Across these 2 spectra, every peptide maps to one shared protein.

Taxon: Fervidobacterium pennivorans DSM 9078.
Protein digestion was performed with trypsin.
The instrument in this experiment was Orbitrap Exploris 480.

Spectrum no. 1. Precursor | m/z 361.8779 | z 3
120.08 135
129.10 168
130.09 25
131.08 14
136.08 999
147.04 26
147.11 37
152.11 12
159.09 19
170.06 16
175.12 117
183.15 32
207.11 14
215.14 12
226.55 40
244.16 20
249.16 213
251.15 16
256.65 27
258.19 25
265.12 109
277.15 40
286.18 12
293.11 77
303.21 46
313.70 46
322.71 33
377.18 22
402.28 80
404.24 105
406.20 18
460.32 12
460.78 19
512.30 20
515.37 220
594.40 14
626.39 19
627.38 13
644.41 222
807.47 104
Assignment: YIYELVKR - 99%
Identified fragments:
m/z 136.08: Imm-Y
m/z 644.41: y5
m/z 515.37: y4
m/z 249.16: a2
m/z 175.12: y1
m/z 265.12: YE-CO internal
m/z 404.24: y6²⁺
m/z 807.47: y6
m/z 402.28: y3
m/z 293.11: YE internal
m/z 303.21: y2
m/z 313.70: y5-H2O²⁺
m/z 277.15: b2
m/z 322.71: y5²⁺
m/z 258.19: y4²⁺
m/z 626.39: y5-H2O
m/z 460.78: y7²⁺
m/z 406.20: IYE internal
m/z 627.38: y5-NH3
m/z 286.18: y2-NH3

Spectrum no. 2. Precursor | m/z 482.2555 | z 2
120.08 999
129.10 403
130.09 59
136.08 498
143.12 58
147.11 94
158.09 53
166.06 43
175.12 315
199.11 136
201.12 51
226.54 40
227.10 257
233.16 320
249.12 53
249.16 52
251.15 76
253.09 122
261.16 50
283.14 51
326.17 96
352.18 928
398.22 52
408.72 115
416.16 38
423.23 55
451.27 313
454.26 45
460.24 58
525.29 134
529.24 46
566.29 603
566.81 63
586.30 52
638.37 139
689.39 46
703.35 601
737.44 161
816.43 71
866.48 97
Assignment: FLHDYLR - 99%
Identified fragments:
m/z 120.08: Imm-F
m/z 352.18: y5²⁺
m/z 566.29: y4
m/z 703.35: y5
m/z 136.08: Imm-Y
m/z 233.16: a2
m/z 175.12: y1
m/z 451.27: y3
m/z 253.09: HD internal
m/z 408.72: y6²⁺
m/z 251.15: LH internal
m/z 816.43: y6
m/z 158.09: y1-NH3
m/z 398.22: b3
m/z 261.16: b2
m/z 529.24: LHDY internal
m/z 416.16: HDY internal

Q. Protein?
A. AAA-ATPase-like domain-containing protein (Ferpe_1723, H9UE36).

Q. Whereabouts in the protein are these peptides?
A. YIYELVKR (27-34), FLHDYLR (295-301).

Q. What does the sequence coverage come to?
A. Together they cover 15 out of 533 residues (3%).